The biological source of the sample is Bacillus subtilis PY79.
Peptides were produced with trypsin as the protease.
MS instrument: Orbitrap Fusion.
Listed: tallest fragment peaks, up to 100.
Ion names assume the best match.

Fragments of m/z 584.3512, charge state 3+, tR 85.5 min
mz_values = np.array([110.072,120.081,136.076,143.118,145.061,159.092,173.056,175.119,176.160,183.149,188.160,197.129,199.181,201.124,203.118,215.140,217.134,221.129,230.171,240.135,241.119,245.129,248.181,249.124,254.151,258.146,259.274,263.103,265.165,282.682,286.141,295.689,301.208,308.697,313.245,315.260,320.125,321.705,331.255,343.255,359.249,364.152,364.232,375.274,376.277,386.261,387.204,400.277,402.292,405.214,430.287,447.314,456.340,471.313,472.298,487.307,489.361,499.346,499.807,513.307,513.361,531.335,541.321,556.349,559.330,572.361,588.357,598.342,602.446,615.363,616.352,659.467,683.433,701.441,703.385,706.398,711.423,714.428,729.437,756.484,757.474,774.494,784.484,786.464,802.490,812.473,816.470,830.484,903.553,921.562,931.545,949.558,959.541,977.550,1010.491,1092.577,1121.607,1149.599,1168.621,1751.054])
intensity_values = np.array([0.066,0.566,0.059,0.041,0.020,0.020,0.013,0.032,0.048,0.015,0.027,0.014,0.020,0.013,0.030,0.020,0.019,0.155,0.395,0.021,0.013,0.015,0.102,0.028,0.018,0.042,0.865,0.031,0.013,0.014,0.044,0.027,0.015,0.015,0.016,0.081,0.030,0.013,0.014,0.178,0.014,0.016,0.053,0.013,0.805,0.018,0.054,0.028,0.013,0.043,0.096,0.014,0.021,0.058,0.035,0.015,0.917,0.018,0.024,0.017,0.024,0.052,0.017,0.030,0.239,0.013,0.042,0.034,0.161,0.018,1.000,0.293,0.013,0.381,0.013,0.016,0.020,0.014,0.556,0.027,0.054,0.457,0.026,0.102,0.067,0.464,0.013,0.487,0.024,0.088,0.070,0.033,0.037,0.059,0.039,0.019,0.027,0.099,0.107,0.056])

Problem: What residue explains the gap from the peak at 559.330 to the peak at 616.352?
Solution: Measured gap 57.022 versus residue mass 57.021: a match to glycine (G).

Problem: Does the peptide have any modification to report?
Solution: Yes. Present: a TMT 6/10/11-plex tag on the N-terminus, deamidation on N8 and a TMT 6/10/11-plex tag on K12.

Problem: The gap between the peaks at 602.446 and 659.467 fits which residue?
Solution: The peaks are 57.021 apart, matching glycine (G) with residue mass 57.021.

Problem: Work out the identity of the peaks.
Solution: 376.28 [y1+ +K(+229.16)]; 489.36 [y2+ +L]; 602.45 [y3+ +L]; 659.47 [y4+ +G]; 774.49 [y5+ +N(+0.98)]; 921.56 [y6+ +F]; 343.26 [b1+ +(+229.16)-L]; 430.29 [b2+ +S]; 559.33 [b3+ +E]; 616.35 [b4+ +G]; 729.44 [b5+ +I]; 830.48 [b6+ +T]; 977.55 [b7+ +F]; 1092.58 [b8+ +N(+0.98)]; 1149.60 [b9+ +G]; 359.25 [y1-NH3+]; 757.47 [y5-NH3+]; 541.32 [b3-H2O+]; 598.34 [b4-H2O+]; 711.42 [b5-H2O+]; 812.47 [b6-H2O+]; 959.54 [b7-H2O+]; 315.26 [a1+]; 402.29 [a2+]; 531.34 [a3+]; 588.36 [a4+]; 701.44 [a5+]; 802.49 [a6+]; 949.56 [a7+]; 1121.61 [a9+]; 145.06 [int N(+0.98)G-CO]; 173.06 [int N(+0.98)G]; 197.13 [int IT-H2O]; 215.14 [int IT]; 221.13 [int TF-CO]; 249.12 [int TF]; 263.10 [int FN(+0.98)]; 286.14 [int N(+0.98)GL]; 320.13 [int FN(+0.98)G]; 364.15 [int TFN(+0.98)]; 120.08 [imm F]; 230.17 [cleaved tag]

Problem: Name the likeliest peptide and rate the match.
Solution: (+229.16)-LSEGITFN(+0.98)GLLK(+229.16), probability 0.99

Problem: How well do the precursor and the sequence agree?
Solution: From the calculated m/z, 584.3500, an error of +2.0 ppm follows.